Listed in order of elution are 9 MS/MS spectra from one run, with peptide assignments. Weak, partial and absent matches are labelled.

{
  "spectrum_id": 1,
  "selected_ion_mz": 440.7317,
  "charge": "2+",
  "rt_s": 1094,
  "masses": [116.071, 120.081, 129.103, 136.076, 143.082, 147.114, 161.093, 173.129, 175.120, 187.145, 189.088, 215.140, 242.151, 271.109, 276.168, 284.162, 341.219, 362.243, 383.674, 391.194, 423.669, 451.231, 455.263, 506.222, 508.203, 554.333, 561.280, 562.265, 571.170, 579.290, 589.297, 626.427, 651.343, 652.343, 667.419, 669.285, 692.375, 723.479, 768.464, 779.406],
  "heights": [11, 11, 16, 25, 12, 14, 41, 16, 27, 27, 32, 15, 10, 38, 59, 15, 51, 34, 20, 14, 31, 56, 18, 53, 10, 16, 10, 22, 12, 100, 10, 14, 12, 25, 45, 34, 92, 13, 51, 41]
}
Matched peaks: 175.120 y1, 451.231 y3, 579.290 y4, 692.375 y5, 779.406 y6, 189.088 b2, 561.280 y4-H2O, 562.265 y4-NH3, 284.162 b3-H2O, 161.093 a2, 120.081 Imm-F
Candidates, best first: {"TSLQFER": "50%", "TSIQFER": "50%"}

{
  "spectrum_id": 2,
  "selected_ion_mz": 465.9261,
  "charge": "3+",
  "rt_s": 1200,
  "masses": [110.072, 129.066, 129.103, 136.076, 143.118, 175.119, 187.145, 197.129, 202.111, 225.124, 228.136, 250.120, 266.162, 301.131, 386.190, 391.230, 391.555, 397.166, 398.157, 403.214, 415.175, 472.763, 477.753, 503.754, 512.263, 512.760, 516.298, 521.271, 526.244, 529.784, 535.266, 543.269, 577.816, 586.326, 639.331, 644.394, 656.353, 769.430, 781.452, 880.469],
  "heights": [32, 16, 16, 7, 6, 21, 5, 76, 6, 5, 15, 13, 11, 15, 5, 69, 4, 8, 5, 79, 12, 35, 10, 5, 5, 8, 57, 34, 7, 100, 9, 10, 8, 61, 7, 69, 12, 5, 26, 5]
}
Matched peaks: 175.119 y1, 403.214 y3, 202.111 y3²⁺, 516.298 y4, 644.394 y5, 781.452 y6, 391.230 y6²⁺, 472.763 y7²⁺, 529.784 y8²⁺, 586.326 y9²⁺, 225.124 b2, 880.469 b7, 386.190 y3-NH3, 521.271 y8-NH3²⁺, 577.816 y9-NH3²⁺, 197.129 a2, 228.136 int(IN), 266.162 int(HK), 301.131 int(YH), 415.175 int(NYH), 543.269 int(NYHK), 110.072 Imm-H, 136.076 Imm-Y
Candidates, best first: {"(pyro)-EIINYHKLPMR": "75%"}

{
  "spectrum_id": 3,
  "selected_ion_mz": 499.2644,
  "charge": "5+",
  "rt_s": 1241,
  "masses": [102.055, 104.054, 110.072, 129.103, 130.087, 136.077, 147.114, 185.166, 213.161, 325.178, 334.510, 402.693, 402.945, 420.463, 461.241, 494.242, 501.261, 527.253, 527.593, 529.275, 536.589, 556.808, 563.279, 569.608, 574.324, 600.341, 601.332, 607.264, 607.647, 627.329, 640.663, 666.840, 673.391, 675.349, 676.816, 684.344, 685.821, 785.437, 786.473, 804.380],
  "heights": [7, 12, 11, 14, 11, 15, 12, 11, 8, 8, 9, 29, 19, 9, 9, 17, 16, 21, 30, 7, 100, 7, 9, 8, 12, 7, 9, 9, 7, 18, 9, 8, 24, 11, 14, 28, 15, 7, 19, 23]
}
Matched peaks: 147.114 y1, 461.241 y4, 574.324 y5, 673.391 y6, 786.473 y7, 501.261 b8²⁺, 334.510 b8³⁺, 804.380 b14²⁺, 536.589 b14³⁺, 569.608 b15³⁺, 129.103 y1-H2O, 130.087 y1-NH3, 185.166 int(VI-CO), 213.161 int(VI), 102.055 Imm-E, 110.072 Imm-H
Candidates, best first: {"HRPQFTPHVDT(-h2o)GDHVIVINAEK": "15%", "HRPQFTPHVDTGD(-h2o)HVIVINAEK": "10%", "HRPQFTPHVD(-h2o)TGDHVIVINAEK": "10%"}

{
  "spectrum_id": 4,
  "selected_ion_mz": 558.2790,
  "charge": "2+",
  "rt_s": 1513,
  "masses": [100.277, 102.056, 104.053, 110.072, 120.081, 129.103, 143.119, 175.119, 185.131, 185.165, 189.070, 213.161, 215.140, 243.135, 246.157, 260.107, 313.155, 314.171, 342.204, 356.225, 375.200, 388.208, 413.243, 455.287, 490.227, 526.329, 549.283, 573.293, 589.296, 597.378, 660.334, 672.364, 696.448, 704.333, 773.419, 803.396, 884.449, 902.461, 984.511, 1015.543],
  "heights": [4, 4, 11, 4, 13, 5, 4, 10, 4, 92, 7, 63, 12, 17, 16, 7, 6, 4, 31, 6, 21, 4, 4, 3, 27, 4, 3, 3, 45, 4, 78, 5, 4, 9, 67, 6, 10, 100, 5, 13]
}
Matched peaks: 313.155 y2, 549.283 y4, 984.511 y9, 189.070 b2, 260.107 b3, 704.333 b7, 803.396 b8, 104.053 Imm-M, 110.072 Imm-H, 120.081 Imm-F
Candidates, best first: {"MGAVAHHVFF": "80%"}

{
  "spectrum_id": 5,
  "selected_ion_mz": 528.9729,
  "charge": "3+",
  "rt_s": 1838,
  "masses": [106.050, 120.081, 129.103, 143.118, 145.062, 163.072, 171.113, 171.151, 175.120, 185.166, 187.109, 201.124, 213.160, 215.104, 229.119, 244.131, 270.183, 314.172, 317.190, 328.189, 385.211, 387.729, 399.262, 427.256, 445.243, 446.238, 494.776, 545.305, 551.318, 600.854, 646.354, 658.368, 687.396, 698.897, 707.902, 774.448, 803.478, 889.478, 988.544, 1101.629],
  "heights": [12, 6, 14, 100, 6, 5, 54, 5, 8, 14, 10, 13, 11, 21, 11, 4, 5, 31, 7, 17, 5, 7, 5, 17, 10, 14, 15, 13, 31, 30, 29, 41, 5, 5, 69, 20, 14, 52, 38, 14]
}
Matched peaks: 175.120 y1, 446.238 y4, 988.544 y9, 494.776 y9²⁺, 1101.629 y10, 551.318 y10²⁺, 600.854 y11²⁺, 658.368 y12²⁺, 707.902 y13²⁺, 171.113 b2, 270.183 b3, 385.211 b4, 698.897 y13-H2O²⁺, 143.118 a2, 185.166 int(VL-CO), 187.109 int(VD-CO), 213.160 int(VL), 215.104 int(VD), 314.172 int(VVD), 328.189 int(DVL), 427.256 int(VDVL)
Candidates, best first: {"AVVDVLT(fo)AKTLEAAR": "45%", "AVVDVLTAKT(fo)LEAAR": "45%"}

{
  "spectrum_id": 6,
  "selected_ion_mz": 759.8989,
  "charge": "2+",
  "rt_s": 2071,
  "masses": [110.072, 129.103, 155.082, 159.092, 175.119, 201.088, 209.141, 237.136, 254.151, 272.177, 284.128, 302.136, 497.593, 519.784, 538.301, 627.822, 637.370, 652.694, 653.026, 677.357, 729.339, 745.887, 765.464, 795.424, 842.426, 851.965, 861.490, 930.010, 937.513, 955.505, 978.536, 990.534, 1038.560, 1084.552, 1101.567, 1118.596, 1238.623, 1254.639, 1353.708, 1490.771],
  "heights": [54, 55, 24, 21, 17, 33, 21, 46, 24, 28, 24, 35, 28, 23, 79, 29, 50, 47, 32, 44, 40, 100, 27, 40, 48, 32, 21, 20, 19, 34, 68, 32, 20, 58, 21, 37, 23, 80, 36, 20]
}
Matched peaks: 861.490 y7, 990.534 y8, 1118.596 y9, 201.088 b2, 302.136 b3, 129.103 y1-H2O, 1101.567 y9-NH3, 284.128 b3-H2O
Candidates, best first: {"AETVQEMVNELKK": "90%"}
Molecular formula: C64H111N17O23S | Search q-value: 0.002 | Specificity: one end was not made by the enzyme

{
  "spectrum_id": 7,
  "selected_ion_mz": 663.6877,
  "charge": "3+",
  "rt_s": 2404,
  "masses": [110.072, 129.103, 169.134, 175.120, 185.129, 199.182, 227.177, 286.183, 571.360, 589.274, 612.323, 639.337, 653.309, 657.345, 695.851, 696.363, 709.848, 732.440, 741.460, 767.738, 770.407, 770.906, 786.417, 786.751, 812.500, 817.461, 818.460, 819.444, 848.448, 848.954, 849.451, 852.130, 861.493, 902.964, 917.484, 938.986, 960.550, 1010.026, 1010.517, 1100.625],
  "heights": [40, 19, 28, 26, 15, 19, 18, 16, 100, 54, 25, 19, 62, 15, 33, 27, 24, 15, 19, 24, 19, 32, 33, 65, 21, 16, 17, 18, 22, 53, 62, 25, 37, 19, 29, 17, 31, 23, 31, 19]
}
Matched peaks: 175.120 y1, 571.360 y5, 286.183 y5²⁺, 741.460 y7, 812.500 y8, 902.964 y17²⁺, 185.129 b2
Candidates, best first: {"IALALQDGLEDAGIPVTVR, carrying a potassium ion in place of a proton (+37.956 Da) at an undetermined site": "40%"}

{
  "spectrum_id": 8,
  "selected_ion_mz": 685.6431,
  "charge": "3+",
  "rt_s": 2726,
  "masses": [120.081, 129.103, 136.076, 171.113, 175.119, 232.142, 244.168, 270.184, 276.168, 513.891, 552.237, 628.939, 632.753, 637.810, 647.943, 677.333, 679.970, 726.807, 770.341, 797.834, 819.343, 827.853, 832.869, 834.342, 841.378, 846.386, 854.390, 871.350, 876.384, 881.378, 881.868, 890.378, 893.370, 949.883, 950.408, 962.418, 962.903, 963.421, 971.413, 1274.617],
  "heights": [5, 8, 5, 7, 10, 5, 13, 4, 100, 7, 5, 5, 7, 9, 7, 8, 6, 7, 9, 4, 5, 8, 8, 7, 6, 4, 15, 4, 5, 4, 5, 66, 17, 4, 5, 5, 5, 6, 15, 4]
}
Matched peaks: 175.119 y1, 276.168 y2, 827.853 y13²⁺, 893.370 y14²⁺, 628.939 y15³⁺, 971.413 y16²⁺, 647.943 y16³⁺, 171.113 b2, 270.184 b3, 819.343 y13-NH3²⁺, 962.418 y16-H2O²⁺, 962.903 y16-NH3²⁺, 679.970 precursor-NH3³⁺, 136.076 Imm-Y
Candidates, best first: {"LGVMDYYNMQNLLADTR plus a potassium ion in place of a proton (+37.956 Da), site not determined": "40%"}

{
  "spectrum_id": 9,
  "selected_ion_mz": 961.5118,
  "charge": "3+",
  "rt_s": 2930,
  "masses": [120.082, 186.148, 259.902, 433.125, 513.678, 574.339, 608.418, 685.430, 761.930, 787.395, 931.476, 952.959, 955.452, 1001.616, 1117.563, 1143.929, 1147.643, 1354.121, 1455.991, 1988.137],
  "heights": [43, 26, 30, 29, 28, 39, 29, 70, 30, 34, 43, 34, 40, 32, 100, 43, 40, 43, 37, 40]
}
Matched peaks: 685.430 y6, 931.476 y8, 1117.563 y10, 1147.643 b12, 574.339 b12²⁺, 761.930 b15²⁺, 120.082 Imm-F
Candidates, best first: {"LGLVTEAHGGVLFIDEIGEMDPVLQTK isolated at M+1": "60%"}

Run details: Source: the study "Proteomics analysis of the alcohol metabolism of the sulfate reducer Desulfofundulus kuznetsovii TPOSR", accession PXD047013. The material is from Desulfofundulus sp. TPOSR. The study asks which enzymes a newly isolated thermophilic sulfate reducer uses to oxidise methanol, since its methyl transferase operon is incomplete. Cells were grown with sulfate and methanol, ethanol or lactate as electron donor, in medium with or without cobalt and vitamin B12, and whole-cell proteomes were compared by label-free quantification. Cell pellets sonicated in Tris-HCl, reduced (DTT), denatured (urea), alkylated (acrylamide), protein aggregation capture on magnetic beads, trypsin digestion, C8 cleanup; nanoLC C18 50 min gradient, Orbitrap Exploris 480 MS/MS, label-free quantification. Sample conditions: strain: TPOSR (DSM 110707); genome: GCF_011393055.1; material: cells; treatment: lactate (20 mM) as electron donor; time: mid-exponential phase. Cleavage enzyme: trypsin. How were the spectra acquired? On Orbitrap Exploris 480, using HCD.